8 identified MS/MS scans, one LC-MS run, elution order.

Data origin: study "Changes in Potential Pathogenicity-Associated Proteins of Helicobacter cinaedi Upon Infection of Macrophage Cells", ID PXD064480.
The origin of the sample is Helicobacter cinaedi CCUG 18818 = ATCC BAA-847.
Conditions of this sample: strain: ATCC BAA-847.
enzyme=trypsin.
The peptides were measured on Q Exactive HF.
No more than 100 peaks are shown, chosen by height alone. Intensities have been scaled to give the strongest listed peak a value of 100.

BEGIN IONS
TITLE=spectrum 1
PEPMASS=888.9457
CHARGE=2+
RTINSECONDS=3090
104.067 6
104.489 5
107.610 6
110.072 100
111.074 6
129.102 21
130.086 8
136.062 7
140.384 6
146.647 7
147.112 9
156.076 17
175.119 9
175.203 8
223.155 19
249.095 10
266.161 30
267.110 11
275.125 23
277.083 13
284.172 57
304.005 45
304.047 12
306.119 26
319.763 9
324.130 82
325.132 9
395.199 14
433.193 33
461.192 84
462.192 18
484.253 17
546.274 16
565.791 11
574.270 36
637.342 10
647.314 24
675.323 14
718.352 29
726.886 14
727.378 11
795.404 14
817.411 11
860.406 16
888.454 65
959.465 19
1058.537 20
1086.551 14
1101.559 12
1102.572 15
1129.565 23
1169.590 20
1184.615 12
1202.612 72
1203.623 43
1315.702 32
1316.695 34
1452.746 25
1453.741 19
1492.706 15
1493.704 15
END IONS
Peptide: DAHHITGQVVAYAEHK selected as M+1 (99%)
Matched intensity: 78%; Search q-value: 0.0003; Protein's organism: Helicobacter cinaedi; Neutral mass: 1775.877 Da (M+1 peak)
Fragment annotation: 110.072 = H immonium, 111.074 = H immonium 13C, 129.102 = y_1-H2O+, 130.086 = y_1-NH3+, 147.112 = y_1+, 266.161 = y_2-H2O+, 267.110 = int. EH, 275.125 = int. HH, 284.172 = y_2+, 306.119 = b_3-H2O+, 324.130 = b_3+, 325.132 = b_3+ 13C, 395.199 = y_3-H2O+, 433.193 = a_4+, 461.192 = b_4+, 462.192 = b_4+ 13C, 484.253 = y_4+, 546.274 = a_5+, 574.270 = b_5+, 647.314 = y_5+, 675.323 = b_6+, 718.352 = y_6+, 726.886 = y_13++, 795.404 = y_14++, 817.411 = y_7+, 860.406 = b_8+, 959.465 = b_9+, 1058.537 = b_10+, 1101.559 = y_10+, 1102.572 = y_10+ 13C, 1129.565 = b_11+, 1184.615 = y_11-H2O+, 1202.612 = y_11+, 1203.623 = y_11+ 13C, 1315.702 = y_12+, 1316.695 = y_12+ 13C, 1452.746 = y_13+, 1453.741 = y_13+ 13C, 1492.706 = b_14+, 1493.704 = b_14+ 13C

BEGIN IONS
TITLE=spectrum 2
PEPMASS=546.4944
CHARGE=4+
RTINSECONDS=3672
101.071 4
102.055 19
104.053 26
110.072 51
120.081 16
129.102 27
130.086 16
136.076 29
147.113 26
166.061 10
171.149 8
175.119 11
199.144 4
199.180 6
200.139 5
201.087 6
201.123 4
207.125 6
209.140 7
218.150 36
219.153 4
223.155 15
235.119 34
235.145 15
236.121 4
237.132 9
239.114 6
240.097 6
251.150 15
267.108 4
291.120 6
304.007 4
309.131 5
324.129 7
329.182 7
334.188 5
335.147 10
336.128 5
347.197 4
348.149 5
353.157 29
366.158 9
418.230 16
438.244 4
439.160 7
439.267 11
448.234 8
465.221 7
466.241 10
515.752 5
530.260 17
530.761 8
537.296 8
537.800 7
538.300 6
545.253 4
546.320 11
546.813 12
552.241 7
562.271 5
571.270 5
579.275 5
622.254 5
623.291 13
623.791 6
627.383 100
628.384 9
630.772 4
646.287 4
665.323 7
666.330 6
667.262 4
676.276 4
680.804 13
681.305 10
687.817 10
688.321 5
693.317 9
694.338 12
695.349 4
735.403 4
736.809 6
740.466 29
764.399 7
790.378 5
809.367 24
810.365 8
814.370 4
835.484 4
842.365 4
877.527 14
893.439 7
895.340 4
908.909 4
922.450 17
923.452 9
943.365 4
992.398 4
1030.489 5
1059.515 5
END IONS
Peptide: MPHVNNEDGEHIDFEAEAK selected as M+1 (99%)
Matched intensity: 46%; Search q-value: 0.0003; Neutral mass: 2181.948 Da (M+1 peak)
Fragment annotation: 102.055 = E immonium, 104.053 = M immonium, 110.072 = H immonium, 120.081 = F immonium, 129.102 = y_1-H2O+, 130.086 = y_1-NH3+, 147.113 = y_1+, 200.139 = y_2-H2O+, 201.123 = y_2-NH3+, 218.150 = y_2+, 219.153 = y_2+ 13C, 324.129 = int. GEH, 329.182 = y_3-H2O+, 334.188 = int. PHV, 347.197 = y_3+, 348.149 = b_3-H2O+, 366.158 = b_3+, 418.230 = y_4+, 439.160 = int. DGEH, 448.234 = int. PHVN, 465.221 = b_4+, 530.260 = y_9++, 530.761 = y_9++ 13C, 562.271 = int. PHVNN, 579.275 = b_5+, 622.254 = b_11-NH3++, 623.291 = y_11++, 623.791 = y_11++ 13C, 665.323 = a_6+, 666.330 = a_6+ 13C, 676.276 = b_6-NH3+, 680.804 = y_12++, 681.305 = y_12++ 13C, 693.317 = b_6+, 694.338 = y_6+, 736.809 = y_13-NH3++, 809.367 = y_7+, 810.365 = y_7+ 13C, 908.909 = y_16++, 922.450 = y_8+, 923.452 = y_8+ 13C, 1059.515 = y_9+

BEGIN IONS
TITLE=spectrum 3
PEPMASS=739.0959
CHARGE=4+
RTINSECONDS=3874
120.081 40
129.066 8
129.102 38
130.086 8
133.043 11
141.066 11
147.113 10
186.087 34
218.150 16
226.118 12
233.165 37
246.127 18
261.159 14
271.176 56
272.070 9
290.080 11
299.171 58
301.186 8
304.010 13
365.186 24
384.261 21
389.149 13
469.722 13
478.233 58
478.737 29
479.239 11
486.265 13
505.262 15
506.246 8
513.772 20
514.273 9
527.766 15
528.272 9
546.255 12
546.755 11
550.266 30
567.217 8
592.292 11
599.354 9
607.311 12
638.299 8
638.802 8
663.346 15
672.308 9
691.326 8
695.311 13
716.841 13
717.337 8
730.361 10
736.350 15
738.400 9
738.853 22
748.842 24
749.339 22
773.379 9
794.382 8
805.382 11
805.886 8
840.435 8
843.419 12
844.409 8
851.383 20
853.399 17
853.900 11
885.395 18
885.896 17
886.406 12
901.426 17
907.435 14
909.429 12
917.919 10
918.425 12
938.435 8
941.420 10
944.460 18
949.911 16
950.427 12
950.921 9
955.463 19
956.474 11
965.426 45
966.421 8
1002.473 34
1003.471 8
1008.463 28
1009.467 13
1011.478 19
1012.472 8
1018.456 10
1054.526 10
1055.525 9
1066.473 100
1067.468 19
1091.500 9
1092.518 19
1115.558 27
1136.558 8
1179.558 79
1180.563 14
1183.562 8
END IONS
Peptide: FLKHEANDVEC[Carbamidomethyl]IDMNKTDELGQM[Oxidation]AK selected as M+1 (99%)
Matched intensity: 49%; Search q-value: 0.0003; Neutral mass: 2952.354 Da (M+1 peak)
Fragment annotation: 120.081 = F immonium, 129.102 = y_1-H2O+, 130.086 = y_1-NH3+, 133.043 = C(cam) immonium, 147.113 = y_1+, 218.150 = y_2+, 233.165 = a_2+, 261.159 = b_2+, 299.171 = int. LGQ, 301.186 = y_3-CH4SO+, 365.186 = y_3+, 389.149 = int. VEC[Carbamidomethyl], 469.722 = b_8-NH3++, 478.233 = b_8++, 478.737 = b_8++ 13C, 479.239 = b_8++ 13C2, 486.265 = y_5-CH4SO+, 527.766 = b_9++, 528.272 = b_9++ 13C, 550.266 = y_5+, 592.292 = b_10++, 599.354 = y_6-CH4SO+, 663.346 = y_6+, 672.308 = b_11++, 691.326 = y_12++, 716.841 = y_13-CH4SO++, 717.337 = y_13-CH4SO++ 13C, 748.842 = y_13++, 749.339 = y_13++ 13C, 773.379 = y_14-CH4SO++, 805.382 = y_14++, 805.886 = y_14++ 13C, 840.435 = b_7+, 843.419 = y_8-CH4SO+, 853.399 = y_15-CH4SO++, 853.900 = y_15-CH4SO++ 13C, 885.395 = y_15++, 885.896 = y_15++ 13C, 886.406 = y_15++ 13C2, 917.919 = y_16-CH4SO++, 918.425 = y_16-CH4SO++ 13C, 938.435 = b_8-NH3+, 941.420 = y_16-NH3++, 949.911 = y_16++, 955.463 = b_8+, 956.474 = b_8+ 13C, 1008.463 = y_9+, 1009.467 = y_9+ 13C, 1054.526 = b_9+, 1055.525 = b_9+ 13C, 1136.558 = y_10+, 1183.562 = b_10+

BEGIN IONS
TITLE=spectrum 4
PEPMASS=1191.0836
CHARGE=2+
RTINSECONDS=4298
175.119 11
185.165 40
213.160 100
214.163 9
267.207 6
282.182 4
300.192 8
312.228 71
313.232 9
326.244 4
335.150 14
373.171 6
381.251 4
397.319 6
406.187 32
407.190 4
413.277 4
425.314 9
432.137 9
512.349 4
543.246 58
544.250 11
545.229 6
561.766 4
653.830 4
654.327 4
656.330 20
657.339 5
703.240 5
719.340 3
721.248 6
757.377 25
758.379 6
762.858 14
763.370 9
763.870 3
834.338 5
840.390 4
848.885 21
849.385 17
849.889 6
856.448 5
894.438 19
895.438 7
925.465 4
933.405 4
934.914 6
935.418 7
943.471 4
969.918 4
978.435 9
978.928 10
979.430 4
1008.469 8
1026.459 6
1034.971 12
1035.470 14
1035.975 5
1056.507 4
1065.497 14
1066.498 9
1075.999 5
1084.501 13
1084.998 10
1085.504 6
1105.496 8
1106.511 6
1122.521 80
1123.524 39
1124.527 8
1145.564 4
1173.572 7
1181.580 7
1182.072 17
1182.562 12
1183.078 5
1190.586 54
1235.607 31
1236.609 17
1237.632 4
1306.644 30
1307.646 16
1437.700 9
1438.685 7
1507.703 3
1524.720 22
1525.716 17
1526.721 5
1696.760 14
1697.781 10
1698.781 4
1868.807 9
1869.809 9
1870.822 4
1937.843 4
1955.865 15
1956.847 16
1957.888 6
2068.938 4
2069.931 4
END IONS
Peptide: VIVISGDGDSMAIGGNHTIHAC[Carbamidomethyl]R selected as M+1 (99%)
Matched intensity: 89%; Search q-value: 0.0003; Protein's organism: Helicobacter cinaedi; Neutral mass: 2380.153 Da (M+1 peak)
Fragment annotation: 175.119 = y_1+, 185.165 = a_2+, 213.160 = b_2+, 214.163 = b_2+ 13C, 282.182 = int. VIS-H2O, 300.192 = int. VIS, 312.228 = b_3+, 313.232 = b_3+ 13C, 326.244 = int. IVI, 335.150 = y_2+, 373.171 = int. ISGD, 397.319 = a_4+, 406.187 = y_3+, 407.190 = y_3+ 13C, 413.277 = int. IVIS, 425.314 = b_4+, 512.349 = b_5+, 543.246 = y_4+, 544.250 = y_4+ 13C, 653.830 = y_12++, 654.327 = y_12++ 13C, 656.330 = y_5+, 657.339 = y_5+ 13C, 719.340 = y_13++, 757.377 = y_6+, 758.379 = y_6+ 13C, 762.858 = y_14++, 848.885 = y_16++, 849.385 = y_16++ 13C, 849.889 = y_16++ 13C2, 856.448 = b_9+, 894.438 = y_7+, 895.438 = y_7+ 13C, 925.465 = b_10-H2O+, 934.914 = y_18++, 935.418 = y_18++ 13C, 943.471 = b_10+, 969.918 = y_19-NH3++, 978.435 = y_19++, 978.928 = y_19++ 13C, 979.430 = y_19++ 13C2, 1008.469 = y_8+, 1026.459 = y_20-NH3++, 1034.971 = y_20++, 1035.470 = y_20++ 13C, 1035.975 = y_20++ 13C2, 1056.507 = b_11-H2O+, 1065.497 = y_9+, 1066.498 = y_9+ 13C, 1075.999 = y_21-NH3++, 1084.501 = y_21++, 1084.998 = y_21++ 13C, 1085.504 = y_21++ 13C2, 1105.496 = y_10-NH3+, 1122.521 = y_10+, 1123.524 = y_10+ 13C, 1124.527 = y_10+ 13C2, 1145.564 = b_12+, 1181.580 = p-H2O++, 1182.072 = p-NH3++, 1190.586 = p++, 1235.607 = y_11+, 1236.609 = y_11+ 13C, 1306.644 = y_12+, 1307.646 = y_12+ 13C, 1437.700 = y_13+, 1507.703 = y_14-NH3+, 1524.720 = y_14+, 1525.716 = y_14+ 13C, 1526.721 = y_14+ 13C2, 1696.760 = y_16+, 1868.807 = y_18+, 1869.809 = y_18+ 13C, 1870.822 = y_18+ 13C2, 1937.843 = y_19-H2O+, 1955.865 = y_19+, 2068.938 = y_20+, 2069.931 = y_20+ 13C

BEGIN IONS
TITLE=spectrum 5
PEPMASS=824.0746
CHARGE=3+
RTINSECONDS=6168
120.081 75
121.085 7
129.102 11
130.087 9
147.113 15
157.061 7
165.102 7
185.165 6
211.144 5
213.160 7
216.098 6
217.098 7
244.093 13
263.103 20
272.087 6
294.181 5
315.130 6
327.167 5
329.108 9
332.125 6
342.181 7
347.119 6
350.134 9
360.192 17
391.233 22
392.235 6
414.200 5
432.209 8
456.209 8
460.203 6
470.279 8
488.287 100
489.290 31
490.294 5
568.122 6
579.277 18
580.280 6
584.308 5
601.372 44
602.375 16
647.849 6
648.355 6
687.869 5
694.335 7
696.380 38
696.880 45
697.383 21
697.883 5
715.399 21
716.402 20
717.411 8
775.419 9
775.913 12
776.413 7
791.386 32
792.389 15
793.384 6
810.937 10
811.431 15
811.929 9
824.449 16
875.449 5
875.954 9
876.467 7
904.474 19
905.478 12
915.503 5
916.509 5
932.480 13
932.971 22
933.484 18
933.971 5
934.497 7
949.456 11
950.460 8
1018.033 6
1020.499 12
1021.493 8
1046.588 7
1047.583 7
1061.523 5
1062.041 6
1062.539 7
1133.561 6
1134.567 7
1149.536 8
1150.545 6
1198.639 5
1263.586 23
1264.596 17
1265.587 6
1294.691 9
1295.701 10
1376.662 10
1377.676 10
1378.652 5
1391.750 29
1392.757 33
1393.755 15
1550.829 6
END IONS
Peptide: FN[Deamidated]SSGINEAGTPPPRPMDIPPFK (98%)
Matched intensity: 56%; Protein's organism: Helicobacter cinaedi; Neutral mass: 2469.202 Da
Fragment annotation: 120.081 = F immonium, 121.085 = F immonium 13C, 129.102 = y_1-H2O+, 130.087 = y_1-NH3+, 147.113 = y_1+, 211.144 = int. IP, 216.098 = int. NE-CO, 244.093 = int. NE, 263.103 = b_2+, 294.181 = y_2+, 315.130 = int. NEA, 327.167 = int. AGTP, 332.125 = b_3-H2O+, 342.181 = int. PPF, 347.119 = int. N[Deamidated]SSG, 350.134 = b_3+, 391.233 = y_3+, 392.235 = y_3+ 13C, 414.200 = int. GINE, 470.279 = y_4-H2O+, 488.287 = y_4+, 489.290 = y_4+ 13C, 490.294 = y_4+ 13C2, 601.372 = y_5+, 602.375 = y_5+ 13C, 647.849 = y_11++, 648.355 = y_11++ 13C, 687.869 = y_12-NH3++, 694.335 = int. PPRPMD, 696.380 = y_12++, 696.880 = y_12++ 13C, 697.383 = y_12++ 13C2, 697.883 = y_12++ 13C3, 775.419 = y_14++, 810.937 = y_15++, 875.449 = y_16++, 875.954 = y_16++ 13C, 932.480 = y_17++, 1294.691 = y_11+, 1295.701 = y_11+ 13C, 1391.750 = y_12+, 1392.757 = y_12+ 13C, 1393.755 = y_12+ 13C2

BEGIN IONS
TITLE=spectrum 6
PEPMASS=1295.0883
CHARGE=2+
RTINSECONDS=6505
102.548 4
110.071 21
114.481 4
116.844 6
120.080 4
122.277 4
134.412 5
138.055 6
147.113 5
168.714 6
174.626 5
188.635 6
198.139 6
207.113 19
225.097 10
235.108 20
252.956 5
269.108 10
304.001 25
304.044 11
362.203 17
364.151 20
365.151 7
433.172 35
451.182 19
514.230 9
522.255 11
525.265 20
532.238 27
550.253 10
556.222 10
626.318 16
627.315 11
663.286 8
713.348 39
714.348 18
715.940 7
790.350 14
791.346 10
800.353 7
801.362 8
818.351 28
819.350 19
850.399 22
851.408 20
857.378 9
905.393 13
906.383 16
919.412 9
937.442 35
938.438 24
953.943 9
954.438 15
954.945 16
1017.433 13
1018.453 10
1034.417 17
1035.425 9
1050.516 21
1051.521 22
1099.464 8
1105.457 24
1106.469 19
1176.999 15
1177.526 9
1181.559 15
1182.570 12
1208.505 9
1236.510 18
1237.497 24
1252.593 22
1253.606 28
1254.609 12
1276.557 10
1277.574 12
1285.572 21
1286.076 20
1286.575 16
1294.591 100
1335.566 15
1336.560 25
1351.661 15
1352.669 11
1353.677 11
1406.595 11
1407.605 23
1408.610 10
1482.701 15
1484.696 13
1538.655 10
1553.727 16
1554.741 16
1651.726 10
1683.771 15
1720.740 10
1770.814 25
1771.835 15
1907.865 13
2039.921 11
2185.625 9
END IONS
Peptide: SFESVMHSEAMVAMLSHSTYGSAK selected as M+2 (99%)
Matched intensity: 69%; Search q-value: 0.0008; Protein's organism: Helicobacter cinaedi; Neutral mass: 2588.162 Da (M+2 peak)
Fragment annotation: 110.071 = H immonium, 120.080 = F immonium, 147.113 = y_1+, 207.113 = a_2+, 225.097 = int. HS, 235.108 = b_2+, 269.108 = int. MH, 362.203 = y_4+, 364.151 = b_3+, 365.151 = b_3+ 13C, 433.172 = b_4-H2O+, 451.182 = b_4+, 522.255 = a_5+, 525.265 = y_5+, 532.238 = b_5-H2O+, 550.253 = b_5+, 626.318 = y_6+, 627.315 = y_6+ 13C, 663.286 = b_6-H2O+, 713.348 = y_7+, 714.348 = y_7+ 13C, 790.350 = a_7+, 791.346 = a_7+ 13C, 800.353 = b_7-H2O+, 801.362 = b_7-H2O+ 13C, 818.351 = b_7+, 819.350 = b_7+ 13C, 850.399 = y_8+, 851.408 = y_8+ 13C, 905.393 = b_8+, 919.412 = y_9-H2O+, 937.442 = y_9+, 938.438 = y_9+ 13C, 953.943 = y_18++, 954.438 = y_18++ 13C, 954.945 = y_18++ 13C2, 1034.417 = b_9+, 1035.425 = b_9+ 13C, 1050.516 = y_10+, 1051.521 = y_10+ 13C, 1105.457 = b_10+, 1106.469 = b_10+ 13C, 1181.559 = y_11+, 1182.570 = y_11+ 13C, 1208.505 = a_11+, 1236.510 = b_11+, 1252.593 = y_12+, 1253.606 = y_12+ 13C, 1254.609 = y_12+ 13C2, 1285.572 = p-NH3++, 1286.076 = p-NH3++ 13C, 1286.575 = p-NH3++ 13C2, 1335.566 = b_12+, 1336.560 = b_12+ 13C, 1351.661 = y_13+, 1352.669 = y_13+ 13C, 1353.677 = y_13+ 13C2, 1406.595 = b_13+, 1407.605 = b_13+ 13C, 1408.610 = b_13+ 13C2, 1482.701 = y_14+, 1553.727 = y_15+, 1554.741 = y_15+ 13C

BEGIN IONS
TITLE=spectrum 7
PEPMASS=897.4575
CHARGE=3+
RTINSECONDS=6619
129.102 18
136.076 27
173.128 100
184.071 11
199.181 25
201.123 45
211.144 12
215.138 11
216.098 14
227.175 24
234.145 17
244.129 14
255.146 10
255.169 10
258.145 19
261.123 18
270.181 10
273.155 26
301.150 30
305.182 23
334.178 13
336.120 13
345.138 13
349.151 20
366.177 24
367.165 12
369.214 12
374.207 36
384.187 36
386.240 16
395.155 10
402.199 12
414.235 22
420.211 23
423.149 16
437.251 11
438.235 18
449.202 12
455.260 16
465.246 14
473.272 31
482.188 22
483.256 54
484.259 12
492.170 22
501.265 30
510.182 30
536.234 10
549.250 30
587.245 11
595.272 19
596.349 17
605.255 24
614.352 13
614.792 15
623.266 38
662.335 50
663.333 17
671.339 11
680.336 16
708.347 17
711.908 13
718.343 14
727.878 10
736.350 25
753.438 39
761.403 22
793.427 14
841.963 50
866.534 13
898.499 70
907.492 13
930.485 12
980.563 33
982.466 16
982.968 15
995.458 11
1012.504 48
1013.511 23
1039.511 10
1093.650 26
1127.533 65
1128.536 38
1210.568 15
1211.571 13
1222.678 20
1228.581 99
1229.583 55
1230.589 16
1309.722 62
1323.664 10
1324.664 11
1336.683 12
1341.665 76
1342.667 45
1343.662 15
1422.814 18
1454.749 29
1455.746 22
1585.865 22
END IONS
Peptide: SLGSGVIISSDGYIITN[Deamidated]NHVIEDASK (95%)
Matched intensity: 58%; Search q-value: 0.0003; Protein's organism: Helicobacter cinaedi; Neutral mass: 2689.351 Da
Fragment annotation: 129.102 = y_1-H2O+, 136.076 = Y immonium, 173.128 = a_2+, 199.181 = int. II-CO, 201.123 = b_2+, 215.138 = int. IT, 227.175 = int. II, 234.145 = y_2+, 244.129 = int. SGV, 258.145 = b_3+, 270.181 = int. GVI, 301.150 = int. GSGV, 305.182 = y_3+, 334.178 = int. GYI, 336.120 = int. DGY, 384.187 = b_5-H2O+, 402.199 = b_5+, 420.211 = y_4+, 423.149 = int. SDGY, 449.202 = int. DGYI, 473.272 = a_6+, 483.256 = b_6-H2O+, 484.259 = b_6-H2O+ 13C, 501.265 = b_6+, 549.250 = y_5+, 614.352 = b_7+, 614.792 = y_11++, 662.335 = y_6+, 663.333 = y_6+ 13C, 671.339 = y_12++, 727.878 = y_13++, 761.403 = y_7+, 982.466 = y_18++, 982.968 = y_18++ 13C, 1012.504 = y_9+, 1013.511 = y_9+ 13C, 1127.533 = y_10+, 1128.536 = y_10+ 13C, 1210.568 = y_11-H2O+, 1211.571 = y_11-H2O+ 13C, 1228.581 = y_11+, 1229.583 = y_11+ 13C, 1230.589 = y_11+ 13C2, 1323.664 = y_12-H2O+, 1324.664 = y_12-H2O+ 13C, 1341.665 = y_12+, 1342.667 = y_12+ 13C, 1343.662 = y_12+ 13C2, 1454.749 = y_13+, 1455.746 = y_13+ 13C

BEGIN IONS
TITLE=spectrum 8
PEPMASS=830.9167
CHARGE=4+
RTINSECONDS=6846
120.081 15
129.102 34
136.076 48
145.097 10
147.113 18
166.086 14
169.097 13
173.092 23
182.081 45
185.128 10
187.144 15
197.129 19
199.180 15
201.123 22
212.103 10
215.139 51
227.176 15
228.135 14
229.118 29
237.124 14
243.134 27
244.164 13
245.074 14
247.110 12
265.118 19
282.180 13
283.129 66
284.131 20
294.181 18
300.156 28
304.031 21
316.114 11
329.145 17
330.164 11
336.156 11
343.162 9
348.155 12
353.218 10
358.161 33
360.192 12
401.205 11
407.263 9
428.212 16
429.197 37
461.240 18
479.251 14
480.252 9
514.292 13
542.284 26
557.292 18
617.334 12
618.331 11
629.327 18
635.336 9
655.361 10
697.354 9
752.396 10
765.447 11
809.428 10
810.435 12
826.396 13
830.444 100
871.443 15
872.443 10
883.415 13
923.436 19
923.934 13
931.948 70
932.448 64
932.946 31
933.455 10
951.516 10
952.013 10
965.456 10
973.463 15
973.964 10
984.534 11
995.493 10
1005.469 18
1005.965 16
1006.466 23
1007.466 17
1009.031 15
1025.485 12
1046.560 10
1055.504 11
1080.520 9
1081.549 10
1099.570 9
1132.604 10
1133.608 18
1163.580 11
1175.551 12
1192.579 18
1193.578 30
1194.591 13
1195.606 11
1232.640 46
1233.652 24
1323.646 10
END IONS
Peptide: LEDAIITDINLVM[Oxidation]PNAQEQNNSDKTELFK selected as M+1 (98%)
Matched intensity: 40%; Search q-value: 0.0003; Protein's organism: Helicobacter cinaedi; Neutral mass: 3319.638 Da (M+1 peak)
Fragment annotation: 120.081 = F immonium, 129.102 = y_1-H2O+, 147.113 = y_1+, 215.139 = a_2+, 243.134 = b_2+, 294.181 = y_2+, 300.156 = int. DAI, 316.114 = int. EDA, 329.145 = int. AQE, 330.164 = a_3+, 343.162 = int. DIN, 358.161 = b_3+, 360.192 = int. LVM[Oxidation], 407.263 = y_3+, 429.197 = b_4+, 542.284 = b_5+, 655.361 = b_6+, 765.447 = y_6+, 826.396 = y_14++, 871.443 = b_8+, 872.443 = b_8+ 13C, 883.415 = y_15++, 923.436 = y_16-NH3++, 923.934 = y_16-NH3++ 13C, 931.948 = y_16++, 932.448 = y_16++ 13C, 932.946 = y_16++ 13C2, 933.455 = y_16++ 13C3, 973.463 = y_17-CH4SO++, 973.964 = y_17-CH4SO++ 13C, 984.534 = b_9+, 1005.469 = y_17++, 1005.965 = y_17++ 13C, 1006.466 = y_17++ 13C2, 1081.549 = y_9+, 1323.646 = y_11+